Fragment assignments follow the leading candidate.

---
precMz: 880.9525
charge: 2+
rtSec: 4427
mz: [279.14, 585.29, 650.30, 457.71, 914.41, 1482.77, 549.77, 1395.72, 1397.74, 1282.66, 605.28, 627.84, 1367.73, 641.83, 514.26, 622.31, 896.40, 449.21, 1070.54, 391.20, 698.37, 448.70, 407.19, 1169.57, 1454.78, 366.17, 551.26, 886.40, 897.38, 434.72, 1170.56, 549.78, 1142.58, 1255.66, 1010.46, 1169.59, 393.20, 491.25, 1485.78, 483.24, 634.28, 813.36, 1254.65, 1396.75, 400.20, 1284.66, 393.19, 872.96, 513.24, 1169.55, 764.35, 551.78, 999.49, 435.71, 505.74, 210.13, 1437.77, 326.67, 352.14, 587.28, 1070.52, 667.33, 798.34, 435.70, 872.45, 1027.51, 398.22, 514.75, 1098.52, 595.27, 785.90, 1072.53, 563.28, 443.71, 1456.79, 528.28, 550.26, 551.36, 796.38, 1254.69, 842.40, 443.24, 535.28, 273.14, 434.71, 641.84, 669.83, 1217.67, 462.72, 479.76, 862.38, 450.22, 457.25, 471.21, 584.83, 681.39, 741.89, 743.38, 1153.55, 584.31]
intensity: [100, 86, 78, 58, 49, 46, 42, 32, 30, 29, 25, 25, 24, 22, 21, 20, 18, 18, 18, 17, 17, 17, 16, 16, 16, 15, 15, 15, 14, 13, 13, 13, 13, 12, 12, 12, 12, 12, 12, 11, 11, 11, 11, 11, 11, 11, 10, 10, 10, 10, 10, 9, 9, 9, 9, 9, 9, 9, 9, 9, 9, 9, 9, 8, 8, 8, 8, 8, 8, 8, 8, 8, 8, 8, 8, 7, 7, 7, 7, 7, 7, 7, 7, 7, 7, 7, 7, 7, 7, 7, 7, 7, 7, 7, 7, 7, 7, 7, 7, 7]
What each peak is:
* 585.29 = b11^2+
* 650.30 = b6
* 457.71 = b8^2+
* 914.41 = b8
* 1482.77 = b14
* 549.77 = b10^2+
* 1395.72 = b13
* 1282.66 = b12
* 641.83 = b12^2+
* 514.26 = b9^2+
* 622.31 = a6
* 896.40 = b8-H2O
* 449.21 = b8-H2O^2+ M+1
* 1070.54 = a10
* 698.37 = b13^2+
* 448.70 = b8-H2O^2+
* 1169.57 = b11
* 1454.78 = a14
* 366.17 = y3
* 897.38 = b8-NH3
* 1010.46 = b9-NH3
* 813.36 = b7
* 872.96 = prec-NH3^2+ M+1
* 513.24 = b5
* 505.74 = b9-NH3^2+
* 872.45 = prec-NH3^2+
* 1027.51 = b9
* 398.22 = SGPR internal
* 1098.52 = b10
* 741.89 = b14^2+
What it could be:
- DSGPRHYTIAALLSPY, 99%
Theoretical neutral mass: 1759.8893 Da
Error: +0.6 ppm
Explained intensity: 47%
Cleavages seen: 10 of 15
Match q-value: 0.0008
Precursor neutral mass: 1759.890 Da
Order taken from the database: D1-R5, P15-Y16

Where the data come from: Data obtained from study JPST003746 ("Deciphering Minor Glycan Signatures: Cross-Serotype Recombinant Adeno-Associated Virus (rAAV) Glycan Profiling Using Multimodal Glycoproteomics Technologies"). Cleaved with Asp-N. The instrument used was timsTOF fleX MALDI-2.